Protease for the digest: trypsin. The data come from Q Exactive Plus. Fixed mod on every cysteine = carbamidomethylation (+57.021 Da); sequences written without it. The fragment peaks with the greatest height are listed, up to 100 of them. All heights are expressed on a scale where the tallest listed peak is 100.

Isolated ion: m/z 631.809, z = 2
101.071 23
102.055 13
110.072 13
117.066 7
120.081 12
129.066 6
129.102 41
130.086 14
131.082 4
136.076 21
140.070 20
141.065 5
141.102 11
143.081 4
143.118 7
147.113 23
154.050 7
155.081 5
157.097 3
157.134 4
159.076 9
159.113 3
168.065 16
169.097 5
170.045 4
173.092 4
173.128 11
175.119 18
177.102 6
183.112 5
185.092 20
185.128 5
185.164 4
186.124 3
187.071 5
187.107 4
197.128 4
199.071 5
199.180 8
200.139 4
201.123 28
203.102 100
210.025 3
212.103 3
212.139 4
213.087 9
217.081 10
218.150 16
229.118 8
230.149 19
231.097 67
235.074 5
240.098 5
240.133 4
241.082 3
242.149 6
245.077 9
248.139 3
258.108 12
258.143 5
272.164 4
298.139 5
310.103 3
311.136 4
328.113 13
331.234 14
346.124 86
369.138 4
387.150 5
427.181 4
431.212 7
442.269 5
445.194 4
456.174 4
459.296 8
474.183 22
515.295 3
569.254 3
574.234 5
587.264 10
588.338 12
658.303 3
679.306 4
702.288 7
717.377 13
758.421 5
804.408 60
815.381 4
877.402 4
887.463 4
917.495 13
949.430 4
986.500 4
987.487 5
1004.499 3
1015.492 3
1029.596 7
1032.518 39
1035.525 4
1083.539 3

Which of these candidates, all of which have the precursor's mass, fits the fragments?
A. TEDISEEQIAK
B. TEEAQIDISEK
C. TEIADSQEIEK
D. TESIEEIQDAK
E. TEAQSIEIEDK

A, i.e. TEDISEEQIAK. The b and y ions that match come to 11 for A, 3 for B, 3 for C, 5 for D and 3 for E.

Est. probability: 0.99
Peak annotations: Q immonium 101.071, E immonium 102.055, y1-H2O 129.102, y1-NH3 130.086, y1 147.113, internal-IA-CO 157.134, internal-IA 185.128, internal-SE-H2O 199.071, y2-H2O 200.139, y2-NH3 201.123, a2 203.102, b2-H2O 213.087, internal-SE 217.081, y2 218.150, internal-DI 229.118, b2 231.097, internal-EQ-H2O 240.098, internal-QI 242.149, internal-ED 245.077, internal-EQ 258.108, b3-H2O 328.113, y3 331.234, b3 346.124, internal-EEQ-H2O 369.138, internal-EEQ 387.150, y4-NH3 442.269, internal-EDIS 445.194, y4 459.296, internal-SEEQ 474.183, y5 588.338, y6 717.377, y7 804.408, y8 917.495, y9-NH3 1015.492, y9 1032.518